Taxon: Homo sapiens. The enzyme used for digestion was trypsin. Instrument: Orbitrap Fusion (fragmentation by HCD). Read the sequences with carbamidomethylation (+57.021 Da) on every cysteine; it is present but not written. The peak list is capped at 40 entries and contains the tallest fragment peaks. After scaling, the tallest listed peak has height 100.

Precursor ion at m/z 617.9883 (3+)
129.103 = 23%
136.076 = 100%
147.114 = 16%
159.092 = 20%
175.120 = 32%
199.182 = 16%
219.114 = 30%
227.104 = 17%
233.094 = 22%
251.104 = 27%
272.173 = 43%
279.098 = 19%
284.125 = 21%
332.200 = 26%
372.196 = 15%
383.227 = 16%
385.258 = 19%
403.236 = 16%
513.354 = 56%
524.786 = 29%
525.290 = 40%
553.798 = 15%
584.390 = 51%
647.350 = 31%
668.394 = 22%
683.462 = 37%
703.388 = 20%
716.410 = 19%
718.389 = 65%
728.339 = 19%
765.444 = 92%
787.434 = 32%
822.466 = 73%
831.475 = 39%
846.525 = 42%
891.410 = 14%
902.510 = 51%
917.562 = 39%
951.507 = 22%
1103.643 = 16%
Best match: YDPATNSWAYVAPLKR
ID confidence: 99%
Precursor mass error: +6.2 ppm; Bonds covered: 9 of 15; Protein match: Kelch-like protein 22 (KLHL22, Q53GT1); Taxon: Homo sapiens; Precursor neutral mass: 1850.943 Da; Residues the ladder does not order: Y1-D2, P3-A4, T5-S7, P13-K15
What each peak is:
129.103 = 23% = ?
136.076 = 100% = imm. Y
147.114 = 16% = ?
159.092 = 20% = imm. W
175.120 = 32% = y1+
199.182 = 16% = ?
219.114 = 30% = ?
227.104 = 17% = ?
233.094 = 22% = ?
251.104 = 27% = a2+
272.173 = 43% = ?
279.098 = 19% = b2+
284.125 = 21% = internal DPA
332.200 = 26% = ?
372.196 = 15% = ?
383.227 = 16% = ?
385.258 = 19% = ?
403.236 = 16% = ?
513.354 = 56% = y4+
524.786 = 29% = ?
525.290 = 40% = y14+++
553.798 = 15% = ?
584.390 = 51% = y5+
647.350 = 31% = ?
668.394 = 22% = ?
683.462 = 37% = y6+
703.388 = 20% = y12++
716.410 = 19% = ?
718.389 = 65% = ?
728.339 = 19% = ?
765.444 = 92% = ?
787.434 = 32% = y14++
822.466 = 73% = ?
831.475 = 39% = ?
846.525 = 42% = y7+
891.410 = 14% = ?
902.510 = 51% = ?
917.562 = 39% = y8+
951.507 = 22% = ?
1103.643 = 16% = y9+